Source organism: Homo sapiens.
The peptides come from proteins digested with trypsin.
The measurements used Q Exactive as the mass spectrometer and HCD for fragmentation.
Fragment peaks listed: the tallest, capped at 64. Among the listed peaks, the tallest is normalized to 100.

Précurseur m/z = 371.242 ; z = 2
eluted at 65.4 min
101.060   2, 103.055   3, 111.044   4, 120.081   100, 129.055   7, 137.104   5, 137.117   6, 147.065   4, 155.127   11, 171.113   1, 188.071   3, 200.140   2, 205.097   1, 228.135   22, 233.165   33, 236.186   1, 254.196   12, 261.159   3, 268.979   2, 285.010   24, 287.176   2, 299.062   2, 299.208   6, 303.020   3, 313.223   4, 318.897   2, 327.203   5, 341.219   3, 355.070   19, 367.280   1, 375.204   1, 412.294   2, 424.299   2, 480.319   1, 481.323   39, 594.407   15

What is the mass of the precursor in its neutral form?
M = (m/z − 1.00728) × 2 = 740.469 Da.

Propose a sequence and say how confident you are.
{"FLGGLVK(+8)": 0.99}

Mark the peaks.
imm F at 120.081, y1-H2O at 137.117, y1 at 155.127, internal LG at 171.113, internal LGG at 228.135, a2 at 233.165, y2-H2O at 236.186, y2 at 254.196, b2 at 261.159, internal GGLV at 327.203, internal LGGL at 341.219, y3 at 367.280, b4 at 375.204, y4 at 424.299, y5 at 481.323, y6 at 594.407